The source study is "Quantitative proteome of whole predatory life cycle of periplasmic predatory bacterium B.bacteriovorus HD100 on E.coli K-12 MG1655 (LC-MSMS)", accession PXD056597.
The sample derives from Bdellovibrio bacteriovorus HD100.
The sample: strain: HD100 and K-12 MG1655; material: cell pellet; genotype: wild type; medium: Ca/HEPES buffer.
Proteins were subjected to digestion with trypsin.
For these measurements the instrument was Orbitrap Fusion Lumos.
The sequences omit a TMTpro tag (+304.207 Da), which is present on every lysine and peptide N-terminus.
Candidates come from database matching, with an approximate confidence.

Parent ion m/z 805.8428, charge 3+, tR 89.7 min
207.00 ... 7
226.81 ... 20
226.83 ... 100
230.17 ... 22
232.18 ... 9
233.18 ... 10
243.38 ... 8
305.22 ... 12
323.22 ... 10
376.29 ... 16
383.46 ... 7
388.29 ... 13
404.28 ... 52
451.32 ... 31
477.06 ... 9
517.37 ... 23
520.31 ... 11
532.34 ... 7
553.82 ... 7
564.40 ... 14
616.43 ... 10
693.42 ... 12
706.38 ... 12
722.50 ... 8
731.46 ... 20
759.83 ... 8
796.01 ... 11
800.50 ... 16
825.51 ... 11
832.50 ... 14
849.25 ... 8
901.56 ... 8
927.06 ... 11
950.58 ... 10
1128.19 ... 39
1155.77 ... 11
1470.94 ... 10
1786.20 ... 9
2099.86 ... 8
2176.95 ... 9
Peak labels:
| m/z | ion |
|---|---|
| 404.28 | b1+ |
| 451.32 | y1+ |
| 517.37 | b2+ |
| 731.46 | b4+ |
| 376.29 | a1+ |
| 832.50 | b5+ |
| 564.40 | y2+ |
| 305.22 | whole tag |
| 796.01 | b9++ |
| 825.51 | y4+ |
| 1470.94 | y7+ |
| 616.43 | b3+ |
Best candidate: VIVDTLVNKFNLK
Chance of being right: 99%
Molecular formula: C94[13C]21H194N20[15N]6O28
Calculated monoisotopic mass: 2414.5083 Da
Precursor error: -0.7 ppm
Cleavages seen: 9 of 12
Protein: Protein translocase subunit SecD (secD, Q6MKZ2)
Protein positions: 548-560
Neutral mass: 2414.507 Da
Order taken from the database: V7-K9, F10-N11